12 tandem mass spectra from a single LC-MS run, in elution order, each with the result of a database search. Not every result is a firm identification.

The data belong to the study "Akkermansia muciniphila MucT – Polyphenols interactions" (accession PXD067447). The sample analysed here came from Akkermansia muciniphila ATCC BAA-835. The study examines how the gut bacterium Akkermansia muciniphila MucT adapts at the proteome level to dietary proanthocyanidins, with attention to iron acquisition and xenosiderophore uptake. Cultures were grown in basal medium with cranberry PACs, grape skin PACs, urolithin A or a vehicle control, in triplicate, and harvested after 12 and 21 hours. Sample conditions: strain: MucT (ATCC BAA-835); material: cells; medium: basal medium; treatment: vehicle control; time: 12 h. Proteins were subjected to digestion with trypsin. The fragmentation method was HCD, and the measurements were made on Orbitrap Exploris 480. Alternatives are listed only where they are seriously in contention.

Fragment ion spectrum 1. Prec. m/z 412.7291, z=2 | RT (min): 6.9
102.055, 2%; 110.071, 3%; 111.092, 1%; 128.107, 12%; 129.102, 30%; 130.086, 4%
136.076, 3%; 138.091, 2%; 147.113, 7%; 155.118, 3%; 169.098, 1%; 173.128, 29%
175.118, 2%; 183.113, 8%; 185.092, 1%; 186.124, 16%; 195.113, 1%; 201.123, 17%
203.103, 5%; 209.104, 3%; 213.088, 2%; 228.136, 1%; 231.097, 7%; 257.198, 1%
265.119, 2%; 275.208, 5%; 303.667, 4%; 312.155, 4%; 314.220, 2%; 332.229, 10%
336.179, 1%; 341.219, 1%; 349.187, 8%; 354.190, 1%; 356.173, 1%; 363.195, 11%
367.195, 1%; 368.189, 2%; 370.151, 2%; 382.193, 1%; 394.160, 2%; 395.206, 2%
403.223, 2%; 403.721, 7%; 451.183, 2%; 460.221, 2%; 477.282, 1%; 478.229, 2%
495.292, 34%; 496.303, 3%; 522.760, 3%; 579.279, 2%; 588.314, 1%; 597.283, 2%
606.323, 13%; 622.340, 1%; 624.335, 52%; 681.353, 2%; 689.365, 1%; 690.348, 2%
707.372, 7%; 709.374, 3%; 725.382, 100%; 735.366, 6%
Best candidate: VTEYGKK (very high, 99%)
Intensity explained: 84%
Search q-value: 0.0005
Protein match: SLA1 homology domain-containing protein (Amuc_1423, B2UKX2)
Protein's organism: Akkermansia muciniphila
Assigned peaks:
  725.382 y6
  624.335 y5
  495.292 y4
  129.102 y1-H2O
  173.128 a2
  201.123 b2
  186.124 GK internal
  606.323 y5-H2O
  363.195 y6++
  332.229 y3
  183.113 b2-H2O
  349.187 YGK internal
  231.097 TE internal
  147.113 y1
  403.721 parent-H2O++
  707.372 y6-H2O
  275.208 y2
  203.103 TE-CO internal
  303.667 y5-H2O++
  130.086 y1-NH3
  312.155 b3-H2O
  136.076 Y immonium
  102.055 E immonium
  478.229 EYGK internal
  213.088 TE-H2O internal
  394.160 TEY internal
  451.183 TEYG internal
  314.220 y3-H2O
  477.282 y4-H2O
  354.190 y6-H2O++
  257.198 y2-H2O

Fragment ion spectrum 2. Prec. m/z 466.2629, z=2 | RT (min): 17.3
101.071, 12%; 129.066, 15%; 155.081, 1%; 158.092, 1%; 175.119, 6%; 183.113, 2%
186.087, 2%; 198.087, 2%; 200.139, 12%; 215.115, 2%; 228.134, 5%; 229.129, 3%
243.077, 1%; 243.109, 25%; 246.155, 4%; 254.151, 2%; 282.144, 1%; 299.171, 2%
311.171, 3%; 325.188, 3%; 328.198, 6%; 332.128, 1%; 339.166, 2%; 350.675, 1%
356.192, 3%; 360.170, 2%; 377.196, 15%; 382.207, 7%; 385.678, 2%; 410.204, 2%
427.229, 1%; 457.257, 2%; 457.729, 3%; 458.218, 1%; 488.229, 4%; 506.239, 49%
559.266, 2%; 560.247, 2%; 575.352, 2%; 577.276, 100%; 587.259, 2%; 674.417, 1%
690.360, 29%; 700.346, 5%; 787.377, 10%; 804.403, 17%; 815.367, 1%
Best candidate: QEVSIISR (high, 90%)
Intensity explained: 7%
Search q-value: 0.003
Protein match: YidE/YbjL duplication (Amuc_0856, B2UQF4)
Protein's organism: Akkermansia muciniphila
Assigned peaks:
  101.071 a1
  175.119 y1
  339.166 b3-H2O
  457.257 parent-H2O++
  575.352 y5
  158.092 y1-NH3
  674.417 y6
Likely also present: GANLAEMAR/2 at m/z 466.73, with b2 129.066, b3 243.109, y2 246.155, b4 356.192, y3 377.196, b5 427.229, y4 506.239, y5 577.276, y6 690.360, y7 804.403

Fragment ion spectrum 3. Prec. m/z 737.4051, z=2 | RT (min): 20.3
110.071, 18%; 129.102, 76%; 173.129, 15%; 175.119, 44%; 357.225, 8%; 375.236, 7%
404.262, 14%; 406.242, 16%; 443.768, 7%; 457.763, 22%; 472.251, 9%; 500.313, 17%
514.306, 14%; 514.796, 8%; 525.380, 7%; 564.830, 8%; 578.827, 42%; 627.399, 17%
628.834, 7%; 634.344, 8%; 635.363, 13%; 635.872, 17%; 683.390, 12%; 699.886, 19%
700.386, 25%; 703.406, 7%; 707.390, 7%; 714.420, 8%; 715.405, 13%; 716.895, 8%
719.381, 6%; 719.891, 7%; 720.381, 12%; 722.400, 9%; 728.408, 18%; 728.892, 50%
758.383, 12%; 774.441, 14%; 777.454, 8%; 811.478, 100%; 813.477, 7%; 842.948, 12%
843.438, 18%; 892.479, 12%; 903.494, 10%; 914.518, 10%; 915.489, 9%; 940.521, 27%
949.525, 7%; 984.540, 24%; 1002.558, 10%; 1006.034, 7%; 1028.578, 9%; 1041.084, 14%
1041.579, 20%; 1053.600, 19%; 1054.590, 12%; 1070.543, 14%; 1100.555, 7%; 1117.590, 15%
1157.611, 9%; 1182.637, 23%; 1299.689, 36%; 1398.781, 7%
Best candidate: SIRDVEAAVETKR (very high, 99%)
Intensity explained: 27%
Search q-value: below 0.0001
Protein match: Uncharacterized protein (Amuc_0574, B2UPD4)
Protein's organism: Akkermansia muciniphila
Assigned peaks:
  728.892 parent-NH3++
  175.119 y1
  1299.689 b12
  984.540 y9-H2O
  173.129 a2
  1117.590 y10
  774.441 y7
  404.262 y3
  1070.543 b10
  1002.558 y9
  903.494 y8
  472.251 b4
  357.225 b3
  628.834 y11-NH3++
  703.406 y6
  1100.555 y10-NH3
Likely also present: KLALVHDHIEIEPSPIRNK/3 at m/z 737.09, with y7 811.478, b8 914.518, y8 940.521, y9 1053.600, b12 1398.781

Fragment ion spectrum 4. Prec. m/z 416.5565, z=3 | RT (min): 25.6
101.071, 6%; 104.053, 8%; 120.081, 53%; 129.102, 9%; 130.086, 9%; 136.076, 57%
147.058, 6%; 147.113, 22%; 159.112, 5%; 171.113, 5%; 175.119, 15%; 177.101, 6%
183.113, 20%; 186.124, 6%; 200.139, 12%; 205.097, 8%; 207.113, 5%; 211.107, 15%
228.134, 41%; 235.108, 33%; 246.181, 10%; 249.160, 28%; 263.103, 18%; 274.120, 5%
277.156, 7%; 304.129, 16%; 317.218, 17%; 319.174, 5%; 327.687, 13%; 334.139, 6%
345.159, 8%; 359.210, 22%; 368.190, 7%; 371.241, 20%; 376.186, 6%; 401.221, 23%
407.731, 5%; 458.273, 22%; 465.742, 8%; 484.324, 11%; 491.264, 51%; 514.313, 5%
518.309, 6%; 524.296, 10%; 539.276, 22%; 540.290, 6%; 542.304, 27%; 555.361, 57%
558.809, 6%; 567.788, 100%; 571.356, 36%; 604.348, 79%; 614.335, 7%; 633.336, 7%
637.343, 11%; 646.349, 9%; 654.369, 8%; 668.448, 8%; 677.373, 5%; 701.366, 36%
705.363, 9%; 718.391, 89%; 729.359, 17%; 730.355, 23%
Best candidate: IGFEFPPRER (high, 90%)
Intensity explained: 22%
Assigned peaks:
  567.788 y9++
  120.081 F immonium
  401.221 y6++
  539.276 y8++
  175.119 y1
  327.687 y5++
  637.343 y5-NH3
  465.742 y7++
  654.369 y5
  540.290 y4-NH3
  334.139 GFE internal
  319.174 y5-NH3++
  171.113 b2

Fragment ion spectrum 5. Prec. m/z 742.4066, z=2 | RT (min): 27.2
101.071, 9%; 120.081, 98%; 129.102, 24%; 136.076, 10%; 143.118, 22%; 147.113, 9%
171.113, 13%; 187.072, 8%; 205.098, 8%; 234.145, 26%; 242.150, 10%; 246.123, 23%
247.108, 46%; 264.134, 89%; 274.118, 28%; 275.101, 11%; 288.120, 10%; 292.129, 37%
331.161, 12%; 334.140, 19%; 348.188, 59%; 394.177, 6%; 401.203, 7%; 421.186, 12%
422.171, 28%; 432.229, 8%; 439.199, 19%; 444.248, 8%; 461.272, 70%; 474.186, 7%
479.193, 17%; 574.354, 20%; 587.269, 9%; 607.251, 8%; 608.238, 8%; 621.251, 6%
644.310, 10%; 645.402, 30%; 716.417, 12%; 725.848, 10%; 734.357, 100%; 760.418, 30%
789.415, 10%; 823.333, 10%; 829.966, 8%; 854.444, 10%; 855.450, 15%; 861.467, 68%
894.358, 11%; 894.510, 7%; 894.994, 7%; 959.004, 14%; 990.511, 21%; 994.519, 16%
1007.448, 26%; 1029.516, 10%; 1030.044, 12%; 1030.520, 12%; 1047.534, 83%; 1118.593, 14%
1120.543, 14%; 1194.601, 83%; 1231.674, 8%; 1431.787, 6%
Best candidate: GISMLKPIPDGPMK (high, 90%)
Intensity explained: 7%
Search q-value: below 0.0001
Protein match: Uncharacterized protein (Amuc_1985, B2UNT0)
Protein's organism: Akkermansia muciniphila
Assigned peaks:
  129.102 y1-H2O
  143.118 a2
  171.113 b2
  854.444 y8
  644.310 y6
  147.113 y1
  432.229 y4
Likely also present: QYFGETDAIINSK/2 at m/z 743.36, with y2 234.145, b2 292.129, y3 348.188, b3 439.199, y4 461.272, y5 574.354, y7 760.418, y8 861.467, y9 990.511, y10 1047.534, y11 1194.601

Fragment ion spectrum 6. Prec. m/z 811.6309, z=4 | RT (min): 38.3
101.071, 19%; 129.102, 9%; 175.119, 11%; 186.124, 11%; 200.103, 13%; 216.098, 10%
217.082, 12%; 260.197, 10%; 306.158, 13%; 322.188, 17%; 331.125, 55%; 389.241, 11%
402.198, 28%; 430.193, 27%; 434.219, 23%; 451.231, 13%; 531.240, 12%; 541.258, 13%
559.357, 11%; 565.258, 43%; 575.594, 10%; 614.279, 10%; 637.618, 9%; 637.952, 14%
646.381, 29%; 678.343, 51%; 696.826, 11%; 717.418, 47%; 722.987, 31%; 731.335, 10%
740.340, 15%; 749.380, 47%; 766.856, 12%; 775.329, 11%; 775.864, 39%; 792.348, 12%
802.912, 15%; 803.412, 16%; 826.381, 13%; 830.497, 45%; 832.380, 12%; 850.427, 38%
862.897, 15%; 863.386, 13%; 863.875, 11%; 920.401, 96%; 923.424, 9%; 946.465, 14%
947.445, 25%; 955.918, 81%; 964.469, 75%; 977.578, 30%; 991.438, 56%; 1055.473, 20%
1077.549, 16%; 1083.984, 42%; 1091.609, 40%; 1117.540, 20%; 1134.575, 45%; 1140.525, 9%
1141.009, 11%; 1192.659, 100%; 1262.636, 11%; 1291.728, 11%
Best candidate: ALHEDPSNDRGSLSAACDAAQGLNTALMQMR (very high, 99%)
Intensity explained: 61%
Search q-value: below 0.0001
Protein match: Transcription antitermination protein NusB (nusB, B2UNF0)
Protein's organism: Akkermansia muciniphila
Assigned peaks:
  920.401 b18++
  955.918 b19++
  964.469 y8
  991.438 b20++
  678.343 y5
  749.380 y6
  1134.575 y10
  565.258 y4
  1083.984 b22++
  775.864 b15++
  850.427 y7
  722.987 b22+++
  947.445 y8-NH3
  434.219 y3
  1055.473 b21++
  1117.540 y10-NH3
  101.071 Q immonium
  322.188 b3
  1077.549 y9
  740.340 b14++
  946.465 y8-H2O
  637.952 b19+++ iso1
  541.258 b16+++
  306.158 y2
  451.231 b4
  200.103 AQ internal
  832.380 b25+++
  766.856 b15-H2O++
  1262.636 y11
  175.119 y1
  696.826 b13++
  731.335 b14-H2O++
  216.098 NT internal
  575.594 b17+++
  1140.525 b23++
  637.618 b19+++

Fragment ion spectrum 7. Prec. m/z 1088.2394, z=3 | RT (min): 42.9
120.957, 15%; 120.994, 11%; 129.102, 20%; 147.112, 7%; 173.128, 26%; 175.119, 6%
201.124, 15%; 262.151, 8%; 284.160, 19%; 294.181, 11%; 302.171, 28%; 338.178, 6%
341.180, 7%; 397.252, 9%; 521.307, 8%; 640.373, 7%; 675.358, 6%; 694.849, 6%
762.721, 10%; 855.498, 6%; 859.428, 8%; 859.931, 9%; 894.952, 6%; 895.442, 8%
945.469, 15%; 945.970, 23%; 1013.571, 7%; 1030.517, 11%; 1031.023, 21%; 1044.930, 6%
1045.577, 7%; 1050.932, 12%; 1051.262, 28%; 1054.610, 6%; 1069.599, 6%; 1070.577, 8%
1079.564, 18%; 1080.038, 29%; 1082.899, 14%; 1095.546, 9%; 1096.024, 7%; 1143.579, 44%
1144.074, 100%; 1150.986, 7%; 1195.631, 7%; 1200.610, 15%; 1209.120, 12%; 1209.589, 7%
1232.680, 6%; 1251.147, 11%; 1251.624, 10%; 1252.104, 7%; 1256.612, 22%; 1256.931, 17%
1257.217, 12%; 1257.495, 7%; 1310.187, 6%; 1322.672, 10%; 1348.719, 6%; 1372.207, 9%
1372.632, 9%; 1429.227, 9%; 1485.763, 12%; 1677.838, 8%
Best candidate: RVALLENGVLEEYTIEREGEDNIVGGIFK (low, 60%)
Assigned peaks:
  1256.612 b22-H2O++
  129.102 y1-H2O
  294.181 y2
  521.307 y5
  147.112 y1

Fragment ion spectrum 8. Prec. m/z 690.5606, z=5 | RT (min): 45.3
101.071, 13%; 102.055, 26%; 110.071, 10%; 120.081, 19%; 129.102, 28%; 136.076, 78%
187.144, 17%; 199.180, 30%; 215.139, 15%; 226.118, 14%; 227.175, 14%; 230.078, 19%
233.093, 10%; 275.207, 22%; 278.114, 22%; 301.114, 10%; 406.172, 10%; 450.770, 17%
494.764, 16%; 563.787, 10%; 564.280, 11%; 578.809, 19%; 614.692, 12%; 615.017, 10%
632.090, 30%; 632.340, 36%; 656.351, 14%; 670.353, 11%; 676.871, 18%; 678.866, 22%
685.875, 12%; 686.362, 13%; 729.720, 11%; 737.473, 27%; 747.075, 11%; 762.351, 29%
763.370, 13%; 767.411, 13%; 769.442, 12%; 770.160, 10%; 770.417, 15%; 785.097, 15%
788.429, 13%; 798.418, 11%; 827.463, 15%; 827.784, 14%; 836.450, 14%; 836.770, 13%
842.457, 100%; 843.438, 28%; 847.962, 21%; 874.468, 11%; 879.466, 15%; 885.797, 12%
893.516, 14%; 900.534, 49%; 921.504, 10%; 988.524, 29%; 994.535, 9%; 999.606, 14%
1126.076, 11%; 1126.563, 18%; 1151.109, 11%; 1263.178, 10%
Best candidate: DNAAAGAFYRELAEKFPSSAFALQSGGYLLRK (low, 60%)
Assigned peaks:
  136.076 Y immonium
  129.102 y1-H2O
  102.055 E immonium
  847.962 y16++
  230.078 b2
  120.081 F immonium
  893.516 y8
  101.071 Q immonium
  301.114 b3
  921.504 y17++

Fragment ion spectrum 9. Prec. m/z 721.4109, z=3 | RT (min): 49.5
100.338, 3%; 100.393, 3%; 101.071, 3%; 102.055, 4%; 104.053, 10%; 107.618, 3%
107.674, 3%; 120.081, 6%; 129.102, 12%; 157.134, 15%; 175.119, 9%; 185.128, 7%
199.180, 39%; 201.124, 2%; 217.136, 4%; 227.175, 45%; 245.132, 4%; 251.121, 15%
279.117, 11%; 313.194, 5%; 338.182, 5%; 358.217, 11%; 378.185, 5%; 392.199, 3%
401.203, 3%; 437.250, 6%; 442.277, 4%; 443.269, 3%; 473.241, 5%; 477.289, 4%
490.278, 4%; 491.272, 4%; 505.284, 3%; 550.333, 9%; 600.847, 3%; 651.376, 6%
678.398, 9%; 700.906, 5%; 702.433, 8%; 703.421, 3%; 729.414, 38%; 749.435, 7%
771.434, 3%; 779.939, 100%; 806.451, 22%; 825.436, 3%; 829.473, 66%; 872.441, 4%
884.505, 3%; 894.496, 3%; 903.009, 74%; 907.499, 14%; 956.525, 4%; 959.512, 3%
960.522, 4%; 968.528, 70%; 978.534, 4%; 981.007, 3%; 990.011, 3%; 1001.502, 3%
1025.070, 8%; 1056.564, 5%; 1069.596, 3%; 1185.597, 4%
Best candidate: LLMFVTGVTNIRDVLPFAR (very high, 99%)
Intensity explained: 75%
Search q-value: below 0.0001
Protein match: Asparagine--tRNA ligase (asnS, B2UPZ1)
Protein's organism: Akkermansia muciniphila
Assigned peaks:
  779.939 y14++
  903.009 y16++
  968.528 y17++
  829.473 y15++
  227.175 b2
  199.180 a2
  729.414 y13++
  251.121 MF-CO internal
  279.117 MF internal
  358.217 b3
  104.053 M immonium
  175.119 y1
  1025.070 y18++
  702.433 y6
  651.376 y11++
  120.081 F immonium
  700.906 y12++
  378.185 MFV internal
  477.289 a4
  491.272 LMFV internal
  217.136 LM-CO internal
  245.132 LM internal
  956.525 y8-NH3
  490.278 y4
  505.284 b4
  392.199 LMF internal
  894.496 y16-NH3++
  771.434 b14-H2O++
  600.847 y10++
  201.124 VT internal
Likely also present: AIDTLKLEGDEATGAQIVYR/3 at m/z 721.71, with b2 185.128, y2 338.182, b4 401.203, y3 437.250, y4 550.333, y5 678.398, y6 749.435, y7 806.451, b8 884.505, y8 907.499, y9 978.534, b10 1056.564, b11 1185.597

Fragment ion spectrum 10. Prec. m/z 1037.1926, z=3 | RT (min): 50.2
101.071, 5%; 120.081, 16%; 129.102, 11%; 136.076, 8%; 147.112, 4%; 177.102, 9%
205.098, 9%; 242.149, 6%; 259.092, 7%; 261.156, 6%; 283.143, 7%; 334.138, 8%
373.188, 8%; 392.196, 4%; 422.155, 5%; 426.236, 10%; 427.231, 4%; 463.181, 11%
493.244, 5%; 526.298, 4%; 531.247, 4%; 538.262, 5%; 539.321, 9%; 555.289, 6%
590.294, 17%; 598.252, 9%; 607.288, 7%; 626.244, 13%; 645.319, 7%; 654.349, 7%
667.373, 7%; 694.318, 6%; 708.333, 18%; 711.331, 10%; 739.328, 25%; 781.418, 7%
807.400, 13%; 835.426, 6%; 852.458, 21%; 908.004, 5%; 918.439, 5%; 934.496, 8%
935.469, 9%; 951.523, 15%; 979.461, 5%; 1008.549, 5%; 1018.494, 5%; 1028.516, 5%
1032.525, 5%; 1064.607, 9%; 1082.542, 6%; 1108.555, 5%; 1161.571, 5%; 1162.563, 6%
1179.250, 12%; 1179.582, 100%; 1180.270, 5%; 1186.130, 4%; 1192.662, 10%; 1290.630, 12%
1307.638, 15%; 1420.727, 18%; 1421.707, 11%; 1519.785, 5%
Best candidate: GFEEYLPTVQLQNAVLQPFQVTNTMNK (very high, 99%)
Intensity explained: 70%
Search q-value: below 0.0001
Protein match: Small ribosomal subunit protein uS9 (rpsI, B2URH5)
Protein's organism: Akkermansia muciniphila
Assigned peaks:
  1179.582 y10
  739.328 b6
  708.333 y6
  1420.727 y12
  590.294 y10++
  120.081 F immonium
  1307.638 y11
  626.244 b5
  807.400 y7
  463.181 b4
  129.102 y1-H2O
  426.236 PTVQ internal
  711.331 a6
  935.469 y8
  177.102 a2
  598.252 a5
  539.321 PTVQL internal
  205.098 b2
  136.076 Y immonium
  334.138 b3
  373.188 QPF internal
  667.373 PTVQLQ internal
  259.092 EE internal
  645.319 y11-H2O++
  607.288 y5
  242.149 QL internal
  1162.563 y10-NH3
  261.156 y2
  101.071 Q immonium
  422.155 EEY internal
  493.244 y4
  1519.785 y13
  918.439 y8-NH3
  1018.494 b9-H2O
  1161.571 y10-H2O
  1186.130 y21++
  147.112 y1
  392.196 y3
  427.231 LQNA internal

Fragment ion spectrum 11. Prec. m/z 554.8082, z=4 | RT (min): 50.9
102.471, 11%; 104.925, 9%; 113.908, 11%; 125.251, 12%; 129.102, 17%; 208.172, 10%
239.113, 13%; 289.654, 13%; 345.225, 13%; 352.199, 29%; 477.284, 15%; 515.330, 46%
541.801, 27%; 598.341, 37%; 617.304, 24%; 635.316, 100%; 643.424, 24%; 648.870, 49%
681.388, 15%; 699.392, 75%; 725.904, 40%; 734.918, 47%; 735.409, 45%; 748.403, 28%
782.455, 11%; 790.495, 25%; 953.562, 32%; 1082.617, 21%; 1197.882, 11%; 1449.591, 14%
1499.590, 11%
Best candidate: HTLPEGLATTLEYFKGILGR (very high, 99%)
Intensity explained: 80%
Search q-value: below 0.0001
Protein match: NAD-dependent epimerase/dehydratase (Amuc_0029, B2UL87)
Protein's organism: Akkermansia muciniphila
Assigned peaks:
  635.316 b6
  699.392 y12++
  648.870 y11++
  734.918 y13++
  515.330 y5
  725.904 y13-H2O++
  598.341 y10++
  953.562 y8
  352.199 b3
  748.403 b7
  541.801 y9++
  790.495 y7
  643.424 y6
  617.304 b6-H2O
  1082.617 y9
  477.284 y8++
  345.225 y3
  289.654 b5++
  239.113 b2
  782.455 y14-H2O++

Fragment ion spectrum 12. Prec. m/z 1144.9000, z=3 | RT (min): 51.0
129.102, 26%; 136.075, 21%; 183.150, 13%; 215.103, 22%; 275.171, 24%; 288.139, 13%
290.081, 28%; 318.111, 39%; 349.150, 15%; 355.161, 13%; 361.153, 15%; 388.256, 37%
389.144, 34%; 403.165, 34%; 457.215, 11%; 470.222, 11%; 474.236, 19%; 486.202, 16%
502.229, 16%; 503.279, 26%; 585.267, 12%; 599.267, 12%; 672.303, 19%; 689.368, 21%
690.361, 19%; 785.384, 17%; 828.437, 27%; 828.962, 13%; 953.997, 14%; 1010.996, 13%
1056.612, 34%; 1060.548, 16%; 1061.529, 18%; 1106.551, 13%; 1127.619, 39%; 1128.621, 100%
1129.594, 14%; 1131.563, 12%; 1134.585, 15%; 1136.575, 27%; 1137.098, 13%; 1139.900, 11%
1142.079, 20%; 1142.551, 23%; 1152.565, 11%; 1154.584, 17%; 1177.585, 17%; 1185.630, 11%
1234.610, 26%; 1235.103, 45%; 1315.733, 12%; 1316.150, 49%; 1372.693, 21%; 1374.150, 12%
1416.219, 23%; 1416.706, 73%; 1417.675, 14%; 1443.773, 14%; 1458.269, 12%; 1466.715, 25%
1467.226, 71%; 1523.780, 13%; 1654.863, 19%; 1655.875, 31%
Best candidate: VDCALTSLYNAYVDSYPDEKEPVMLIDIGAK (high, 90%)
Intensity explained: 36%
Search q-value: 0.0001
Protein match: Cell division protein FtsA (Amuc_1101, B2UR42)
Protein's organism: Akkermansia muciniphila
Assigned peaks:
  318.111 b3
  388.256 y4
  1056.612 y10
  389.144 b4
  403.165 DCAL internal
  1655.875 y15 iso1
  290.081 DCA internal
  503.279 y5
  129.102 y1-H2O
  275.171 y3
  215.103 b2
  136.075 Y immonium
  1654.863 y15
  474.236 a5
  672.303 b7-H2O
  785.384 b8-H2O
  502.229 b5
  349.150 YNA internal
  361.153 a4
  288.139 CAL internal
  599.267 PDEKE internal
  585.267 b6-H2O
  470.222 PDEK internal